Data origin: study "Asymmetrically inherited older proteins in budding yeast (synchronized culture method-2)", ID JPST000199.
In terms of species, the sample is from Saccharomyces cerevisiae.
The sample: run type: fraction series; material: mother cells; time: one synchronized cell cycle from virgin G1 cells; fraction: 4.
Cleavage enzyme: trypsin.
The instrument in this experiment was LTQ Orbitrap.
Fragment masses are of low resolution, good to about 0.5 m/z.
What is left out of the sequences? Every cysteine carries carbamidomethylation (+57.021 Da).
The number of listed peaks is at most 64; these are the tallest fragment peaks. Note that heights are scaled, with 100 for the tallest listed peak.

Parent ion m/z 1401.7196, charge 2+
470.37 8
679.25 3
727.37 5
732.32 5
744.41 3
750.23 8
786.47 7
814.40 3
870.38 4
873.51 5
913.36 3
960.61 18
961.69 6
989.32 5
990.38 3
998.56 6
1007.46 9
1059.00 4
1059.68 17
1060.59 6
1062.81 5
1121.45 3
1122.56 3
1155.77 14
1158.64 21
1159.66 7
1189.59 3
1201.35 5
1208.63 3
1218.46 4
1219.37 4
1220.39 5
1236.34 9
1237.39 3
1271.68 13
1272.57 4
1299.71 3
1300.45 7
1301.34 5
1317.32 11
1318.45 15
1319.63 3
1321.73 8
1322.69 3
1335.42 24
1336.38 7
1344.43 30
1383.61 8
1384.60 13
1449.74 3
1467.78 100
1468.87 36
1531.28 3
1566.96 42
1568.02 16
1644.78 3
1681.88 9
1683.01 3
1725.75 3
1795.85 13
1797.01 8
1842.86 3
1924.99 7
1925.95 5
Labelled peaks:
470.37: y4
786.47: y7 +GMK
873.51: y8 +S
960.61: y9 +S
1059.68: y10 +V
1158.64: y11 +V
1271.68: y12 +I
1467.78: y14 +PV
1566.96: y15 +V
1681.88: y16 +D
1795.85: y17 +N
1924.99: y18 +E
1062.81: y20 2+ +AQ
1155.77: y21 2+ +W
1344.43: y24 2+ +TFE
679.25: b5
750.23: b6 +A
1007.46: b8 +QE
1121.45: b9 +N
1236.34: b10 +D
1335.42: b11 +V
1644.78: b14 +PVI
1842.86: b16 +VV
1449.74: y14-H2O
732.32: b6-H2O
989.32: b8-H2O
1218.46: b10-H2O
1219.37: b10-NH3
1317.32: b11-H2O
1318.45: b11-NH3
1725.75: b15-H2O
961.69: y9 M+1
1060.59: y10 M+1
1159.66: y11 M+1
1237.39: b10 M+1
1272.57: y12 M+1
1319.63: b11-NH3 M+1
1336.38: b11 M+1
1468.87: y14 M+1
1568.02: y15 M+1
1683.01: y16 M+1
1797.01: y17 M+1
1925.95: y18 M+1
Shortlist: {"DTFEWAQENDVPVIVVSSGMKPIIK": 0.99}
PTMs: none
Elemental formula: C127H200N30O39S
Calculated mass: 2801.4310 Da
Precursor mass error: -2.3 ppm
Share of listed intensity explained: 84%
Bond coverage: 16 of 24
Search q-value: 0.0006
Source protein: Polyol phosphate phosphatase PYP1 (PYP1, P53981)
Taxon: Saccharomyces cerevisiae
Measured neutral mass: 2801.425 Da
Residues whose order the peaks leave open: T2-E4, P12-V13, G19-K21, P22-K25